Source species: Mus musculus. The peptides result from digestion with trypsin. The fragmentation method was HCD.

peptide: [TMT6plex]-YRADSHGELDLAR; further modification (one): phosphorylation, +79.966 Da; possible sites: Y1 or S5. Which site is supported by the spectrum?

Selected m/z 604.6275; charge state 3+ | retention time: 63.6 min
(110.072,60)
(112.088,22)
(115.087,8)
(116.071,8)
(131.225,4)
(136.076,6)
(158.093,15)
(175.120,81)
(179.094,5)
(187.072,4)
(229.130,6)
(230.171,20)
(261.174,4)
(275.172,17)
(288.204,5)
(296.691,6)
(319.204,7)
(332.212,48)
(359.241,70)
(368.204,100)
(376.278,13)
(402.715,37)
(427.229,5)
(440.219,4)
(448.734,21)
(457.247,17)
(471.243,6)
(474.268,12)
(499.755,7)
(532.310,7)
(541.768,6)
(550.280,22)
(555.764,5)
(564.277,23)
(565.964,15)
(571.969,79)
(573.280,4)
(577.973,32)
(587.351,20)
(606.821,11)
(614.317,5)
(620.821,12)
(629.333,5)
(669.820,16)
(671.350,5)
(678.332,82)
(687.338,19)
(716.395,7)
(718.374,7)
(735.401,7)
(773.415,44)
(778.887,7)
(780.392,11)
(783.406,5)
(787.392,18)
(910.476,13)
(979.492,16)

Site: S5. Peptide: [TMT6plex]-YRADS[Phospho]HGELDLAR. When tested against b2^2 at 275.172, b4^2 at 368.204 and b4 at 735.401, the placement at S5 holds and the placement at Y1 does not.

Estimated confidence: confident
Ion assignments: 175.120 = y1 +R; 359.241 = y3 +LA; 474.268 = y4 +D; 587.351 = y5 +L; 716.395 = y6 +E; 773.415 = y7 +G; 910.476 = y8 +H; 275.172 = b2^2 +[TMT6plex]-YR; 735.401 = b4 +AD; 368.204 = b4^2; 158.093 = y1-NH3; 229.130 = y2-NH3; 457.247 = y4-NH3; 979.492 = y9-H3PO4; 532.310 = b2-NH3; 718.374 = b4-NH3; 402.715 = b5-H3PO4^2; 471.243 = b6-H3PO4^2; 499.755 = b7-H3PO4^2; 564.277 = b8-H3PO4^2; 620.821 = b9-H3PO4^2; 678.332 = b10-H3PO4^2; 571.969 = parent-H3PO4^3; 187.072 = AD internal; 110.072 = H immonium; 112.088 = R-NH3 immonium; 136.076 = Y immonium; 230.171 = cleaved tag